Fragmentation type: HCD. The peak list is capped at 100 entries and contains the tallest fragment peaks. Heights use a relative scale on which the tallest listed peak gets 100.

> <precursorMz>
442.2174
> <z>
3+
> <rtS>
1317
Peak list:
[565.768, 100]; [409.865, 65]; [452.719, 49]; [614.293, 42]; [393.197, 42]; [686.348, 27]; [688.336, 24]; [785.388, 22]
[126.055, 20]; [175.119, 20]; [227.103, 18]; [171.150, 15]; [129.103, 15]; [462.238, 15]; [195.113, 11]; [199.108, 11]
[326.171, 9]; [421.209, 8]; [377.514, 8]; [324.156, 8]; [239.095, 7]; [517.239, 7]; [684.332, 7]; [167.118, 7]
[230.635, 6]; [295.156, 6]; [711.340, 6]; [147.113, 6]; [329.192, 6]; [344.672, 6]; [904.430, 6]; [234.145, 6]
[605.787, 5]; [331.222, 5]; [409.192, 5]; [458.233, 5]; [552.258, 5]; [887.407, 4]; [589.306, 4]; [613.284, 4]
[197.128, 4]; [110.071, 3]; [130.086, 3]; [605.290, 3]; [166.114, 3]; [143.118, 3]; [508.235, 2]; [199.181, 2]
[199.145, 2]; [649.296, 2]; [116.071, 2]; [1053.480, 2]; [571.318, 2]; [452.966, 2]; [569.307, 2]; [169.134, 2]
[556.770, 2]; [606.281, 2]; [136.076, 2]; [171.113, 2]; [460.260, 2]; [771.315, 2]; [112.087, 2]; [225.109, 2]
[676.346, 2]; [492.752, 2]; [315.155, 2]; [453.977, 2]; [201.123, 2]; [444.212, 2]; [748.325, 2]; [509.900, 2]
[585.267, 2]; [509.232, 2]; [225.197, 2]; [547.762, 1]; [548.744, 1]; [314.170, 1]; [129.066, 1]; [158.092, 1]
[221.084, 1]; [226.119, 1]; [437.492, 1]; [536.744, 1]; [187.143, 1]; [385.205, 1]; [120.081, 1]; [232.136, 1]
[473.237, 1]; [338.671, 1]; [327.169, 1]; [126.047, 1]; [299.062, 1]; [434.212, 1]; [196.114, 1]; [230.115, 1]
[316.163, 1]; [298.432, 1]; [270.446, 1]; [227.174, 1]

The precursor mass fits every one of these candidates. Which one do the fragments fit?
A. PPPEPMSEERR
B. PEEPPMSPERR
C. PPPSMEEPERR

Which one? A, PPPEPMSEERR. Matches (b and y ions) = 16 for A, 7 for B and 10 for C.

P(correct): 99%
Ion assignments: R-NH3 immonium 112.087; y1-NH3 158.092; y2++ 166.114; a2 167.118; y1 175.119; b2 195.113; int PE-CO 199.108; int PE 227.103; y3++ 230.635; y4++ 295.156; int PPE 324.156; y2 331.222; y5++ 338.671; y9+++ 377.514; y10+++ 409.865; b4 421.209; y7++ 452.719; y3 460.260; y8-H2O++ 508.235; y8++ 517.239; y9++ 565.768; y4 589.306; y10-H2O++ 605.290; y10++ 614.293; b6 649.296; y7-NH3 887.407; y7 904.430